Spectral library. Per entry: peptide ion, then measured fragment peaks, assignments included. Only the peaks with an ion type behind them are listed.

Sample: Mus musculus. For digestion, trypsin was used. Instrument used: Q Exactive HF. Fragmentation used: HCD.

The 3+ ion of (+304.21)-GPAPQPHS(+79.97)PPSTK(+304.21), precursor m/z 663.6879
305.21:26 <tag ion>
362.24:29 <b1>
368.73:9 <y4 2+>
417.26:17 <y5 2+>
451.32:31 <y1>
502.33:26 <a3>
520.30:5 <y7-H3PO4 2+>
529.79:7 <b8-H3PO4 2+>
530.33:100 <b3>
552.37:16 <y2>
639.40:22 <y3>
727.44:15 <a5>
736.45:36 <y4>
755.44:74 <b5>
833.51:45 <y5>
902.53:18 <y6-H3PO4>
1039.59:8 <y7-H3PO4>
Certainty: 99%